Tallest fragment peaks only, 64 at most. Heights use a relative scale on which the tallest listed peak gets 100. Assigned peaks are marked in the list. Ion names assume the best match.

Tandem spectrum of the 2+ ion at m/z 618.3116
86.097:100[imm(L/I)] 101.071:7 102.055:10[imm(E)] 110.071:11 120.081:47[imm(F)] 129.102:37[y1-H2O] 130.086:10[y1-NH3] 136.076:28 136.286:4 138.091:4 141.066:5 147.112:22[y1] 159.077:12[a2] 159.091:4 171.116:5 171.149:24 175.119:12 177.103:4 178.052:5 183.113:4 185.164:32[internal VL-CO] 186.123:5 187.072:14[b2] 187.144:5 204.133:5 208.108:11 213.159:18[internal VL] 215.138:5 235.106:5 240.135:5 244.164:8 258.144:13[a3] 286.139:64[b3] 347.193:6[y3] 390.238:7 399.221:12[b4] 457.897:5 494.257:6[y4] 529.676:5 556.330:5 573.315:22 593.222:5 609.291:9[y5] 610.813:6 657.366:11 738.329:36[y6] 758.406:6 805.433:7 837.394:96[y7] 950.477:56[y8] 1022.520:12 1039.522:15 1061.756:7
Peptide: ADVLVEDFAEK
Confidence: almost certain, 99%
Lower-ranked matches: none close
Molecular formula: C55H86N12O20; Backbone bonds with an ion: 8 of 10; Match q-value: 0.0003; Species: Flavobacterium johnsoniae; Measured neutral mass: 1234.609 Da

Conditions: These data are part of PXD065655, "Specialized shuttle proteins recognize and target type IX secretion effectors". The sample was taken from Flavobacterium johnsoniae. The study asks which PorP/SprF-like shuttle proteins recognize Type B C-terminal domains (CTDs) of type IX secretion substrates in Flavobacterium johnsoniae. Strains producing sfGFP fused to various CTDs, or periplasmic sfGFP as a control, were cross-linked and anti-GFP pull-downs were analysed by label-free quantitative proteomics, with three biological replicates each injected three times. The sample: strain: CJ1827 (streptomycin-resistant derivative of ATCC 17061); material: cell lysate; medium: Casitone Yeast Extract (CYE); extract: anti-GFP co-immunoprecipitation after DSSO cross-linking. Proteins were proteolysed with trypsin. Instrument = Q Exactive Plus. Fragments with a clear isotope pattern were recalculated as singly charged ions.